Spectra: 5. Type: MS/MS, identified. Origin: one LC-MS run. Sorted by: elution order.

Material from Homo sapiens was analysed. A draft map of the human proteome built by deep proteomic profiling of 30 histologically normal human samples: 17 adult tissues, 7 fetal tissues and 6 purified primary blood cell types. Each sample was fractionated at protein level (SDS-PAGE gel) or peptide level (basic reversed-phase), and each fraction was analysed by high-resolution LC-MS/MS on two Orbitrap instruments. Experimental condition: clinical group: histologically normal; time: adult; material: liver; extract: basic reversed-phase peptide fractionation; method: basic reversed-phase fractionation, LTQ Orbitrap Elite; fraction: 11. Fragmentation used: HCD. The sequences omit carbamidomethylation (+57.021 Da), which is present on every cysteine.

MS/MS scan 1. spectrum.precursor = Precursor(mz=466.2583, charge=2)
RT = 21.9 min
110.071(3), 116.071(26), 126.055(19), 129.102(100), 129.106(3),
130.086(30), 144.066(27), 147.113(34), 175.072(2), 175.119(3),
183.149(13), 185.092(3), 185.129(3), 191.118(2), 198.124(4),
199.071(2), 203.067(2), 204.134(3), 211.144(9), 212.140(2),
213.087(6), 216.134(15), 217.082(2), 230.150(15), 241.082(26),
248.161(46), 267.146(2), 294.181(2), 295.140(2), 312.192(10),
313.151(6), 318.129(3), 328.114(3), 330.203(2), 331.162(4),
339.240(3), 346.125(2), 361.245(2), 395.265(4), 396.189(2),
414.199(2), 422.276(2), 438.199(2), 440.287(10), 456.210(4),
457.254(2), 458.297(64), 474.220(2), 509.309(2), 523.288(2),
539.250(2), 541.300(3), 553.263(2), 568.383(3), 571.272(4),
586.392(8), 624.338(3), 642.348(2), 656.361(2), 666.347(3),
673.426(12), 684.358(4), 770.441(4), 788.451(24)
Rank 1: (ac)-TDSKPITK
Assignment confidence: high, 99%
Share of listed intensity explained: 86%
Species: Homo sapiens
Annotated peaks:
147.113  y1
248.161  y2
361.245  y3
458.297  y4
586.392  y5
673.426  y6
788.451  y7
144.066  b1
346.125  b3
474.220  b4
571.272  b5
684.358  b6
129.102  y1-18
130.086  y1-17
230.150  y2-18
440.287  y4-18
568.383  y5-18
770.441  y7-18
241.082  b2-18
328.114  b3-18
456.210  b4-18
553.263  b5-18
666.347  b6-18
116.071  a1
318.129  a3
656.361  a6
457.254  parent-18^2+
175.072  int DS-28
183.149  int PI-28
198.124  int SK-18
203.067  int DS
211.144  int PI
216.134  int SK
294.181  int PIT-18
312.192  int PIT
313.151  int DSK-18
331.162  int DSK
339.240  int KPI

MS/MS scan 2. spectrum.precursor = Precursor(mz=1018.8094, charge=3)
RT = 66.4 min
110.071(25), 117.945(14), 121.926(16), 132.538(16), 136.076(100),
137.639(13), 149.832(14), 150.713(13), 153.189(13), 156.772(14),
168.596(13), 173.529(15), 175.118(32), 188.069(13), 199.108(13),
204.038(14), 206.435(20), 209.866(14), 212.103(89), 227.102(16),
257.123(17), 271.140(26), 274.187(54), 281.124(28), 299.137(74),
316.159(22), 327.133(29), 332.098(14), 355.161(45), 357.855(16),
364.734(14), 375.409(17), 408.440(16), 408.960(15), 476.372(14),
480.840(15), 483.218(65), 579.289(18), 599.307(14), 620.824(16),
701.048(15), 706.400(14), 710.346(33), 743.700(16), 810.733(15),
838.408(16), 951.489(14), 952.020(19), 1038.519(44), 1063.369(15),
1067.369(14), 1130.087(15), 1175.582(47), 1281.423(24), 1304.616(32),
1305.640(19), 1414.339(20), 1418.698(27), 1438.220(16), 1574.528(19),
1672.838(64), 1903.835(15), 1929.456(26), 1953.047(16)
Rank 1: YYPNSFGAPEQQPSALEHSIQYSGEVR
Assignment confidence: fairly high, 90%
Share of listed intensity explained: 44%
Species: Homo sapiens
Annotated peaks:
175.118  y1
274.187  y2
710.346  y6
838.408  y7
951.489  y8
1038.519  y9
1175.582  y10
1304.616  y11
1672.838  y15
327.133  b2
579.289  y10-18^2+
299.137  a2
355.161  int PEQ
483.218  int PEQQ
110.071  Imm-H
136.076  Imm-Y

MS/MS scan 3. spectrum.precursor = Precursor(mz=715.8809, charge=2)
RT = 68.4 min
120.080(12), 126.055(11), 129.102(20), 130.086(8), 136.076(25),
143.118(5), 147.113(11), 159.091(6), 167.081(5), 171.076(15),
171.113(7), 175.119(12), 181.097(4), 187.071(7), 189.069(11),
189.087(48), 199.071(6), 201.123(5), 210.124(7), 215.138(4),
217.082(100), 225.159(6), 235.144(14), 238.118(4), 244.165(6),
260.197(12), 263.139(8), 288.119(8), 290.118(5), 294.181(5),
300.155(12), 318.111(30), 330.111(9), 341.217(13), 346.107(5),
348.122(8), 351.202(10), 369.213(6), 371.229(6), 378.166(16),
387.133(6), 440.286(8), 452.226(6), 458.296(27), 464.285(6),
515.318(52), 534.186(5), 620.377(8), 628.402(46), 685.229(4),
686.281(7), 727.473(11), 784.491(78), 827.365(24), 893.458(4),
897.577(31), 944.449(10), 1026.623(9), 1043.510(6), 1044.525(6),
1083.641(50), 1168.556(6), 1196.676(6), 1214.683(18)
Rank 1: SEMGELGVLGPTIK
Assignment confidence: high, 99%
Share of listed intensity explained: 70%
Species: Homo sapiens
Annotated peaks:
147.113  y1
260.197  y2
458.296  y4
515.318  y5
628.402  y6
727.473  y7
784.491  y8
897.577  y9
1026.623  y10
1083.641  y11
1214.683  y12
217.082  b2
348.122  b3
534.186  b5
129.102  y1-18
130.086  y1-17
440.286  y4-18
1196.676  y12-18
199.071  b2-18
330.111  b3-18
387.133  b4-18
686.281  b7-18
189.087  a2
143.118  int LG-28
171.113  int LG
187.071  int GE
189.069  int MG
215.138  int TI
300.155  int GEL
318.111  int EMG
369.213  int LGPT

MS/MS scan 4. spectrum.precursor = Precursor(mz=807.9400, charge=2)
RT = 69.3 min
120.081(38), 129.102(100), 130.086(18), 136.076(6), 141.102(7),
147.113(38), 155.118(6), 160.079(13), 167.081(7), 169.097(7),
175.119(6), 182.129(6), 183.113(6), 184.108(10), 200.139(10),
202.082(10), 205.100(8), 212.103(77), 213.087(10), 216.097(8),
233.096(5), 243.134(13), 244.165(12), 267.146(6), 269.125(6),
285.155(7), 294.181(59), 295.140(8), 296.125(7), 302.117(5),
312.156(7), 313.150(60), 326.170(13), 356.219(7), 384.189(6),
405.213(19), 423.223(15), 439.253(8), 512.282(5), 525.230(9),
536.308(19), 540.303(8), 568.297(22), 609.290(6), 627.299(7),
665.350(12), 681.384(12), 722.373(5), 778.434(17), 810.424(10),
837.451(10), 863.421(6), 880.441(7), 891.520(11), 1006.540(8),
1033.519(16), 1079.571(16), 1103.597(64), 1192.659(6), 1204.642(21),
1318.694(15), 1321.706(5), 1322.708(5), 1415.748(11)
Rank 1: KAPNTPDILEIEFK
Assignment confidence: high, 99%
Share of listed intensity explained: 82%
Species: Homo sapiens
Annotated peaks:
147.113  y1
294.181  y2
423.223  y3
536.308  y4
665.350  y5
778.434  y6
891.520  y7
1006.540  y8
1103.597  y9
1204.642  y10
1318.694  y11
1415.748  y12
200.139  b2
512.282  b5
837.451  b8
1079.571  b10
1192.659  b11
1321.706  b12
129.102  y1-18
130.086  y1-17
405.213  y3-18
182.129  b2-18
183.113  b2-17
141.102  int AP-28
169.097  int AP
184.108  int PN-28
212.103  int PN
213.087  int PD
216.097  int NT
243.134  int LE
295.140  int PNT-18
313.150  int PNT
326.170  int PDI
356.219  int ILE
384.189  int APNT
439.253  int PDIL
525.230  int PNTPD
568.297  int PDILE
681.384  int PDILEI
120.081  Imm-F
1322.708  b12 isotope

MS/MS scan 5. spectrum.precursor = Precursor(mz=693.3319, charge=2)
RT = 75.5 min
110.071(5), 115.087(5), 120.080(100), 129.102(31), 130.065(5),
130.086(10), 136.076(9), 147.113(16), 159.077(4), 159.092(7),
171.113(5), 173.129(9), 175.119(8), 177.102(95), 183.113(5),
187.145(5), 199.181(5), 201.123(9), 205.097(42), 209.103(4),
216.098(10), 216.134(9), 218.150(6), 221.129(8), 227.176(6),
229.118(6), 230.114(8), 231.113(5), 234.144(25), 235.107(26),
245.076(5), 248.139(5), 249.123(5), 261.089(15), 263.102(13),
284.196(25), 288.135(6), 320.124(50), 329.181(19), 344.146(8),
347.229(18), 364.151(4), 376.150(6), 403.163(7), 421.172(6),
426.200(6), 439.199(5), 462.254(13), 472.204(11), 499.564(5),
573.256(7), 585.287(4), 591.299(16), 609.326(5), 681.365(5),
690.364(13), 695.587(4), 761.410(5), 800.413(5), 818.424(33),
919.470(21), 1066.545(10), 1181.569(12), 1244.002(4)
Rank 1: GFDFTGAVEDISK
Assignment confidence: high, 99%
Share of listed intensity explained: 78%
Species: Homo sapiens
Annotated peaks:
147.113  y1
234.144  y2
347.229  y3
462.254  y4
591.299  y5
690.364  y6
761.410  y7
818.424  y8
919.470  y9
1066.545  y10
1181.569  y11
205.097  b2
320.124  b3
129.102  y1-18
130.086  y1-17
216.134  y2-18
800.413  y8-18
177.102  a2
159.077  int TG
171.113  int AV
173.129  int IS-28
183.113  int IS-18
201.123  int IS
221.129  int FT-28
229.118  int VE
230.114  int TGA
231.113  int FT-18
235.107  int FD-28
245.076  int ED
249.123  int FT
263.102  int FD
329.181  int TGAV
344.146  int VED
364.151  int DFT
421.172  int DFTG
120.080  Imm-F